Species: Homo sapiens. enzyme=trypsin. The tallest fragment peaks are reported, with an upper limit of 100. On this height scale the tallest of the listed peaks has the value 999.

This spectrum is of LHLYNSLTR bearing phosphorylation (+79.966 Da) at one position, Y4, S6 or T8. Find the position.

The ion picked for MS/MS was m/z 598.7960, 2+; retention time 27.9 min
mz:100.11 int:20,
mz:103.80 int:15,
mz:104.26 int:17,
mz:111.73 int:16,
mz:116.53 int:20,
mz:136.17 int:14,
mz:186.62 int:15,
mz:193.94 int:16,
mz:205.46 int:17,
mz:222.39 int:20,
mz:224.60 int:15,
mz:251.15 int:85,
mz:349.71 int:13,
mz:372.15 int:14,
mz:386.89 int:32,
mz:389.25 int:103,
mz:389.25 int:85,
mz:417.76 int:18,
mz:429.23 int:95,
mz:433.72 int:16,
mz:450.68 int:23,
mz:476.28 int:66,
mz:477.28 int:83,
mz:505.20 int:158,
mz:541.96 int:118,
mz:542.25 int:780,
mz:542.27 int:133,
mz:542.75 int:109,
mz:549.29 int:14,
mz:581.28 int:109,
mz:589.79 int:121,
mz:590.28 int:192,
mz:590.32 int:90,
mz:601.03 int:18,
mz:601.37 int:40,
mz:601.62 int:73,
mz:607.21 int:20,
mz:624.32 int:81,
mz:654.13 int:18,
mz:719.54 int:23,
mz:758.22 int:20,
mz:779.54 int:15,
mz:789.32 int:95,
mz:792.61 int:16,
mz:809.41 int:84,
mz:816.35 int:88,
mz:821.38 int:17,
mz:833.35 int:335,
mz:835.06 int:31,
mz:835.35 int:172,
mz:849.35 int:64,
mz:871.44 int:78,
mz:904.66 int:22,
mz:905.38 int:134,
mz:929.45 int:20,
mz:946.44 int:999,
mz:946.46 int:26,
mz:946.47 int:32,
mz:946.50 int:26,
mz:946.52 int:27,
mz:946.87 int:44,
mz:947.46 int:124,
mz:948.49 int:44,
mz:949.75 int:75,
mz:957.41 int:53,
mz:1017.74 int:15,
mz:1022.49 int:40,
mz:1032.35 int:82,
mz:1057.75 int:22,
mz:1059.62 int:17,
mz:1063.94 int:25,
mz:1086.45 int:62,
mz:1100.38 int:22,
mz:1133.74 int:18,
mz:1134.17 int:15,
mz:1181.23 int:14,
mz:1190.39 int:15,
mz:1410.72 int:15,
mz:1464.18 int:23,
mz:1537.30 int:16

Y4 bears the modification, and the peptide is LHLY[Phospho]NSLTR. The modification must be on Y4, not on S6, to fit y(4) at 476.28 and y(5) at 590.32. With the modification on Y4 there is a fit to y(3) at 389.25, y(4) at 476.28 and y(5) at 590.32; with it on T8 there is not.

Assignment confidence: confident, 99%
Labelled peaks: y(7) at 946.44; y(8)^2 at 542.25; y(6) at 833.35; prec-NH3^2 at 590.28; prec-H2O^2 at 589.79; y(5) at 590.32; b(2) at 251.15; y(3) at 389.25; y(4) at 476.28